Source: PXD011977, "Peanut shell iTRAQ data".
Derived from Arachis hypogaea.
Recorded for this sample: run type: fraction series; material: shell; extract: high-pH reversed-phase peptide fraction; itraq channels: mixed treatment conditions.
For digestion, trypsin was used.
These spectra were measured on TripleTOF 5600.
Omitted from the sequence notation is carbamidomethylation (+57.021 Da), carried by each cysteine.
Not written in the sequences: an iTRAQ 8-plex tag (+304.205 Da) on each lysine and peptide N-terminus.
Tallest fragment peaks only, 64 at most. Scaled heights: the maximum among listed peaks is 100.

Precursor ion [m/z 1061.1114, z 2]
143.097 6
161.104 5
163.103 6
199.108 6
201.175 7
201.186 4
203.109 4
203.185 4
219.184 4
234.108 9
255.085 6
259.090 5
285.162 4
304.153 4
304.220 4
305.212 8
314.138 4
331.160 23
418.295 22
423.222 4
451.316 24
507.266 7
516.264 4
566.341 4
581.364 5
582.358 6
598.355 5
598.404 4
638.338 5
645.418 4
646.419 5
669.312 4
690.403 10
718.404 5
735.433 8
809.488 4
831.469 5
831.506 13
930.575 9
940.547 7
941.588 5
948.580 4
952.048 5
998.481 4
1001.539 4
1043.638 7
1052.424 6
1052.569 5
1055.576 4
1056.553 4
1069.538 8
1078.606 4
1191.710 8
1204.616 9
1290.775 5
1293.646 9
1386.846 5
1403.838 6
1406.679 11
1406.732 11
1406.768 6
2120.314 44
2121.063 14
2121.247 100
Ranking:
* LYHLVITLEHFK, probability 99%
Modified residues: only the fixed ones
Elemental formula: C88[13C]14H161N23[15N]2O23
Theoretical neutral mass: 2120.2608 Da
Cleavages seen: 8 of 11
Measured neutral mass: 2120.208 Da
Order not shown by the fragments: T7-E9, H10-F11
Fragment ions: 305.212 intact tag; 418.295 b1; 451.316 y1; 581.364 b2; 735.433 y3; 831.506 b4; 930.575 b5; 1043.638 b6; 1078.606 y6; 1191.710 y7; 1290.775 y8; 1386.846 b9; 1403.838 y9